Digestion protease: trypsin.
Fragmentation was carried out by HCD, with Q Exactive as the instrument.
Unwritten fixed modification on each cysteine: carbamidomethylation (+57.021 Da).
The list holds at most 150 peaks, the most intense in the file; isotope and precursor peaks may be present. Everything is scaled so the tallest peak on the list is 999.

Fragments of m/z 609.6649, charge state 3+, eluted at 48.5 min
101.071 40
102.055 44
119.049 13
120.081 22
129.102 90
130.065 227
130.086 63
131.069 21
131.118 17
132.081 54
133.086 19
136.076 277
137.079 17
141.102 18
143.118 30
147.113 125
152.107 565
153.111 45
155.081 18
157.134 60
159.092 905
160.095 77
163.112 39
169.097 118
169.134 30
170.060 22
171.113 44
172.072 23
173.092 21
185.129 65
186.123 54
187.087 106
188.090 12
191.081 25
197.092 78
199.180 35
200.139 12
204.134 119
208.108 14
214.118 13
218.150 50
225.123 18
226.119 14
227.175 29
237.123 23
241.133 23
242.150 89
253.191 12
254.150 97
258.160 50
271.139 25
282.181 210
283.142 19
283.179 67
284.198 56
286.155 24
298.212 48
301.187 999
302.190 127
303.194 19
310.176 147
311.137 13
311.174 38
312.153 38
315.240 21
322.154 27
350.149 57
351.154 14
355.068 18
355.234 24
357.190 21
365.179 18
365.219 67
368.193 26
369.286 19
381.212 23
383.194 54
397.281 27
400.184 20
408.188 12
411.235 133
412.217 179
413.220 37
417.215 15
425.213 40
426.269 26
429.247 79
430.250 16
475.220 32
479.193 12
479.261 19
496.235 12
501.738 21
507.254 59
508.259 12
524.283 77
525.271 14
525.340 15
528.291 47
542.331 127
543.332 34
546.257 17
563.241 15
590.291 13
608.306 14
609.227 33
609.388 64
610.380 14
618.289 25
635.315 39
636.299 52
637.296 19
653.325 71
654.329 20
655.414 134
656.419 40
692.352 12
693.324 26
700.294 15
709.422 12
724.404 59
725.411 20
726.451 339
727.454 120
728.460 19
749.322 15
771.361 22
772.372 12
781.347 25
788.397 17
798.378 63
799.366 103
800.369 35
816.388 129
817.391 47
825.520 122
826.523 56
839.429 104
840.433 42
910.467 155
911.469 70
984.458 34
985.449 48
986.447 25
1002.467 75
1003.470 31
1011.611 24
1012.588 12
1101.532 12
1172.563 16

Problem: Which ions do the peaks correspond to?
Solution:
147.113	y1 +K
204.134	y2 +G
301.187	y3 +P
429.247	y4 +Q
542.331	y5 +I
655.414	y6 +L
726.451	y7 +A
825.520	y8 +V
254.150	b2 +GK(+68.03)
311.174	b3 +G
425.213	b4 +N
524.283	b5 +V
653.325	b6 +E
816.388	b7 +Y
1002.467	b8 +W
501.738	b8(2+)
1101.532	b9 +V
1172.563	b10 +A
129.102	y1-H2O
130.086	y1-NH3
186.123	y2-H2O
411.235	y4-H2O
412.217	y4-NH3
709.422	y7-NH3
237.123	b2-NH3
408.188	b4-NH3
507.254	b5-NH3
635.315	b6-H2O
636.299	b6-NH3
798.378	b7-H2O
799.366	b7-NH3
400.184	b7-NH3(2+)
984.458	b8-H2O
985.449	b8-NH3
283.179	a3
788.397	a7
143.118	int(VA-CO)
155.081	int(PG)
157.134	int(AL-CO)
171.113	int(VA)
172.072	int(GN)
185.129	int(AL)
199.180	int(LI-CO)
214.118	int(NV)
226.119	int(QP)
227.175	int(LI)
242.150	int(IQ)
258.160	int(WV-CO)
271.139	int(GNV)
283.142	int(QPG)
284.198	int(VAL)
286.155	int(WV)
298.212	int(ALI)
322.154	int(YW-CO)
350.149	int(YW)
355.234	int(LIQ)
357.190	int(WVA)
368.193	int(K(+68.03)GN)
397.281	int(VALI)
426.269	int(ALIQ)
479.193	int(EYW)
101.071	Q immonium
102.055	E immonium
136.076	Y immonium
159.092	W immonium
137.079	Y immonium+i
160.095	W immonium+i
302.190	y3+i
303.194	y3+2i
351.154	int(YW)+i
413.220	y4-NH3+i
430.250	y4+i
508.259	b5-NH3+i
543.332	y5+i
654.329	b6+i
656.419	y6+i
727.454	y7+i
728.460	y7+2i
800.369	b7-NH3+i
817.391	b7+i
826.523	y8+i
986.447	b8-NH3+i
1003.470	b8+i

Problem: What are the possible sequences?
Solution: GK(+68.03)GNVEYWVALIQPGK
Confidence in the match: firm, 99%
Other possibilities: nothing close

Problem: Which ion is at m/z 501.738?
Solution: That's b8(2+) at m/z 501.738, in other words the first 8 residues (GKGNVEYW), charge 2+.

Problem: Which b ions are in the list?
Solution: b2, b3, b4, b5, b6, b7, b8, b9 and b10.